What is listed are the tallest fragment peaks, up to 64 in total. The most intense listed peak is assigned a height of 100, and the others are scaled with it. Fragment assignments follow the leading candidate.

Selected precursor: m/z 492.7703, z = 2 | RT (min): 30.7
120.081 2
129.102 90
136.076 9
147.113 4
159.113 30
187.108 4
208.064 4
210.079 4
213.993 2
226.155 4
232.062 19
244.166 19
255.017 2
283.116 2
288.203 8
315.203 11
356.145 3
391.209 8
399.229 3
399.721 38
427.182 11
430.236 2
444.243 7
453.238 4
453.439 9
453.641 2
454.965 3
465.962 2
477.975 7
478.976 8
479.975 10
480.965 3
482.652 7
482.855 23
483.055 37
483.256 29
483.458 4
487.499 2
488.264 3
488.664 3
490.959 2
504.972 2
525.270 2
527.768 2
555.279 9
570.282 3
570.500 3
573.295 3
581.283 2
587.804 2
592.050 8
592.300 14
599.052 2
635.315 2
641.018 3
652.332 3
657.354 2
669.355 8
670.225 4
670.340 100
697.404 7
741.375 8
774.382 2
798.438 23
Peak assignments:
147.11 → y1 +K
244.17 → y2 +P
444.24 → y4 +EA
798.44 → y7 +KPQ(deam)
399.72 → y7++
187.11 → b2 +SV
315.20 → b3 +K
670.34 → b6 +PQ(deam)E
741.38 → b7 +A
129.10 → y1-H2O
226.16 → y2-H2O
555.28 → y5-H2O
391.21 → y7-NH3++
652.33 → b6-H2O
159.11 → a2
356.15 → internal PQ(deam)E
427.18 → internal PQ(deam)EA
Candidate peptides:
- SVKPQ(deam)EAPK [very high]
Elemental formula: C43H73N11O15
Monoisotopic mass: 983.5288 Da
Matched intensity: 56%
Source protein: G-patch domain and KOW motifs-containing protein (GPKOW, Q92917)
Position in protein: 59-67
Protein's organism: Homo sapiens
Precursor neutral mass: 983.526 Da

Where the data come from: Sample from Homo sapiens. Peptides were fragmented with HCD.